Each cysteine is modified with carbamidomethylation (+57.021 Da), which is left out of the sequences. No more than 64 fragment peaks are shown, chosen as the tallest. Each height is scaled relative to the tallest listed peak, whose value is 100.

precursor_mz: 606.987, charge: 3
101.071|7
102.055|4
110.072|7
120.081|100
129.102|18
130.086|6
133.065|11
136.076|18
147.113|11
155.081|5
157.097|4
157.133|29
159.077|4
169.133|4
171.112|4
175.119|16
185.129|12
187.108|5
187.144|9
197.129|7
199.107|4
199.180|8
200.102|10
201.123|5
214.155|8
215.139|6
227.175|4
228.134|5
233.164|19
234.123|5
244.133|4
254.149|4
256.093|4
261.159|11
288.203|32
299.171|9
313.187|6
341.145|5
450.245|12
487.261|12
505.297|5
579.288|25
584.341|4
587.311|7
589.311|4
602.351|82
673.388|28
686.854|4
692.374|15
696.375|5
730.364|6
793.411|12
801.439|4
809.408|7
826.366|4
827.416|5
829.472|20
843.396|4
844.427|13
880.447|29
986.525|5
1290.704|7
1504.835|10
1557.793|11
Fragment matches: 102.055 imm(E), 120.081 imm(F), 129.102 y1-18, 130.086 y1-17, 147.113 y1, 155.081 internal PG, 157.097 internal GV, 157.133 a2, 159.077 internal GT, 171.112 internal VA, 185.129 b2, 201.123 internal SL, 228.134 internal IN, 299.171 b3, 341.145 internal NPE, 505.297 y5, 584.341 y6-18, 602.351 y6, 673.388 y7, 826.366 b8-17, 829.472 y9, 843.396 b8
Possible identities:
1. AINPENGFFGVAPGTSLK (90%)
Mods: none; Backbone bonds with an ion: 8 of 17; Protein: phosphoenolpyruvate carboxykinase (GTP) (pck2, Q6P3H6); Measured neutral mass: 1817.939 Da

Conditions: Species sampled: Danio rerio. Proteins were cut into peptides with trypsin. The spectra were recorded on Q Exactive. Note that fragments of known charge are reported as if singly charged.